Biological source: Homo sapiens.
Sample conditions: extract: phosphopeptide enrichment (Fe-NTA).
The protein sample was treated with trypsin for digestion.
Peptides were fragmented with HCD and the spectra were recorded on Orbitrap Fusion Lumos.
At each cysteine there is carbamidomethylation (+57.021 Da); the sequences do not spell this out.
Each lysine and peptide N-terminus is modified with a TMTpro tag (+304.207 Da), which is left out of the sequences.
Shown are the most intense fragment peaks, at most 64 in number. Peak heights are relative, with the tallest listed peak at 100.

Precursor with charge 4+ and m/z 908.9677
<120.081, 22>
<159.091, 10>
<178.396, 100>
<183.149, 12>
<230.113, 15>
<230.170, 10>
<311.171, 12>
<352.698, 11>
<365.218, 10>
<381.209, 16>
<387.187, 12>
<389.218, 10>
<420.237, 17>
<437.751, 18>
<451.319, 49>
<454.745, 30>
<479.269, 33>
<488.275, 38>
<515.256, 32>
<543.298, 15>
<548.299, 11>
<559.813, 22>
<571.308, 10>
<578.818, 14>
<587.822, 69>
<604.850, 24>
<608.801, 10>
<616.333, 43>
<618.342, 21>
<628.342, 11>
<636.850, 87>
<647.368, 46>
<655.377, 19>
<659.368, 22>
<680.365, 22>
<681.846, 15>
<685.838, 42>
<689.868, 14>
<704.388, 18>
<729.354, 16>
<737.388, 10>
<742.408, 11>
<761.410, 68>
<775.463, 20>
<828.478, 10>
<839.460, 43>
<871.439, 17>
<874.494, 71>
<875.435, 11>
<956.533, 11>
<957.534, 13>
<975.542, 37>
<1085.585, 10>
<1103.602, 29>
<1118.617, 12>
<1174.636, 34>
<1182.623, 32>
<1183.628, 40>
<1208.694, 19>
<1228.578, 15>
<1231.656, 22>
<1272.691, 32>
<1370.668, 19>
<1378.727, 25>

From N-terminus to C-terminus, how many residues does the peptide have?
A total of 31 residues.

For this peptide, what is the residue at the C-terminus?
Lysine, K.

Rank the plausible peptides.
DAGVGGLTQAGFLSGELALNSPGPLS[+79.9663]PSGM[+15.9949]K
Conf.: confident

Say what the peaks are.
120.081 = Imm-F, 230.113 = int TQ, 365.218 = int PGPL, 387.187 = int LSGE, 389.218 = int AGFL, 420.237 = b1, 451.319 = y1, 454.745 = y6-H3PO4 2+, 548.299 = b3, 559.813 = y8-H3PO4 2+, 608.801 = y8 2+, 636.850 = y10-H3PO4 2+, 647.368 = b4, 655.377 = y3, 680.365 = y11-H3PO4 2+, 685.838 = y10 2+, 704.388 = b5, 729.354 = y11 2+, 737.388 = y12-H3PO4 2+, 742.408 = y4, 761.410 = b6, 775.463 = y5-CH4SO, 839.460 = y5, 874.494 = b7, 957.534 = b8-H2O, 975.542 = b8, 1085.585 = b9-H2O, 1103.602 = b9, 1118.617 = y8-H3PO4, 1174.636 = b10, 1231.656 = b11, 1272.691 = y10-H3PO4, 1370.668 = y10, 1378.727 = b12

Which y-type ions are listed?
y1, y3, y4, y5, y8, y10 and y11.